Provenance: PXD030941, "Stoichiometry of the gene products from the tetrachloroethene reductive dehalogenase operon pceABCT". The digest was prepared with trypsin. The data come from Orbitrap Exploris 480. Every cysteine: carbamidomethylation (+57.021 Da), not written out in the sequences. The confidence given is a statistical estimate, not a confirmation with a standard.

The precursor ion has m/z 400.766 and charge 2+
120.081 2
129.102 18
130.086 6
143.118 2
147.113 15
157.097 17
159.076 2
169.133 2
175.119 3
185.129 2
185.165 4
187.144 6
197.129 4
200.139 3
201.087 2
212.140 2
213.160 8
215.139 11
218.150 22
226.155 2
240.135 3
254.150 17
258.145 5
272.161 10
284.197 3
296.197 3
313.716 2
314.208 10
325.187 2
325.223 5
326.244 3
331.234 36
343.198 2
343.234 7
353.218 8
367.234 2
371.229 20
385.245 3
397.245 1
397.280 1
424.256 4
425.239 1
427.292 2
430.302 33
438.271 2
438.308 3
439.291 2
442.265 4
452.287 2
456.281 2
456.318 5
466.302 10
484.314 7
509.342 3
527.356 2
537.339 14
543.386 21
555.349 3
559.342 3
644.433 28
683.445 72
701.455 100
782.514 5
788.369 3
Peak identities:
147.11 y1
218.15 y2
331.23 y3
430.30 y4
543.39 y5
644.43 y6
701.46 y7
157.10 b2
258.15 b3
371.23 b4
130.09 y1-17
200.14 y2-18
314.21 y3-17
313.72 y6-18^2
683.45 y7-18
240.14 b3-18
353.22 b4-18
452.29 b5-18
129.10 a2
343.23 a4
159.08 internal GT
185.13 internal LA
185.17 internal LV-28
187.14 internal TL-28
197.13 internal TL-18
213.16 internal LV
215.14 internal TL
254.15 internal GTL-18
272.16 internal GTL
284.20 internal VLA
326.24 internal LVL
397.28 internal LVLA
427.29 internal TLVL
Leading candidate: VGTLVLAK (near certain, 99%)
Mods: none | Chemical formula: C37H69N9O10 | Monoisotopic mass: 799.5167 Da | Bonds covered: 7 of 7 | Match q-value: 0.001 | Order taken from the database: none